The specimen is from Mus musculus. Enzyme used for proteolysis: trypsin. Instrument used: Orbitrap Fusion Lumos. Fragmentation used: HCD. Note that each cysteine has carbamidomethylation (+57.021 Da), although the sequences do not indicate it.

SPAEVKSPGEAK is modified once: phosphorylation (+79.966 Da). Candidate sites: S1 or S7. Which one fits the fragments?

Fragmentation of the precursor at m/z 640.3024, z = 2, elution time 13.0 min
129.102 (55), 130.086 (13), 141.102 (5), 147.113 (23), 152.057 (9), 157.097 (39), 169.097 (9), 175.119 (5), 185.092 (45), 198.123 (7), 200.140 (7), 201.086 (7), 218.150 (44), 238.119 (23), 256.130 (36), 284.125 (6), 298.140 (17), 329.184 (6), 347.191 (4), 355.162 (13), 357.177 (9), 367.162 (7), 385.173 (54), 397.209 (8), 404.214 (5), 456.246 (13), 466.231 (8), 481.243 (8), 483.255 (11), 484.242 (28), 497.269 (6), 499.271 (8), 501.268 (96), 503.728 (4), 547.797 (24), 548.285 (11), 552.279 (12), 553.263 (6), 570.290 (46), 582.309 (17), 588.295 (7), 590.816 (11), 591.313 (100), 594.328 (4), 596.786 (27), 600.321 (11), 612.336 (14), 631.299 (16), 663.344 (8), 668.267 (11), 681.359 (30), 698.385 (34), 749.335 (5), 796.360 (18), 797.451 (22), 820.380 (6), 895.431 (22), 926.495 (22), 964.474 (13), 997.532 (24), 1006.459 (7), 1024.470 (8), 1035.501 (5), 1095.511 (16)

Site assignment: S7 (SPAEVKS[Phospho]PGEAK). Localization to S7 is in line with b2 at 185.092, b3 at 256.130 and b4 at 385.173; localization to S1 is not.

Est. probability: 99%
Interpreted peaks: 591.31: prec-H3PO4++, 501.27: y5, 129.10: y1-H2O, 385.17: b4, 570.29: y6-H3PO4, 185.09: b2, 218.15: y2, 157.10: a2, 256.13: b3, 698.39: y7-H3PO4, 681.36: b7-H3PO4, 484.24: b5, 596.79: y11++, 547.80: y11-H3PO4++, 997.53: y10-H3PO4, 238.12: b3-H2O, 147.11: y1, 926.50: y9-H3PO4, 797.45: y8-H3PO4, 895.43: y8, 796.36: y7, 298.14: internal-PAE, 631.30: prec-H2O++, 1095.51: y10, 612.34: b6, 964.47: b10-H3PO4, 355.16: internal-PGEA, 130.09: y1-NH3, 456.25: a5, 668.27: y6, 483.26: y5-H2O, 357.18: a4, 169.10: internal-PA, 397.21: internal-PAEV, 466.23: b5-H2O, 499.27: y10-H3PO4++, 1024.47: y9, 1006.46: y9-H2O, 200.14: y2-H2O, 201.09: internal-AE, 367.16: b4-H2O, 284.13: internal-PGE, 329.18: y3-H2O, 1035.50: b11-H3PO4, 141.10: internal-PA-CO, 404.21: y4, 594.33: b6-H2O, 347.19: y3, 503.73: y9-H2O++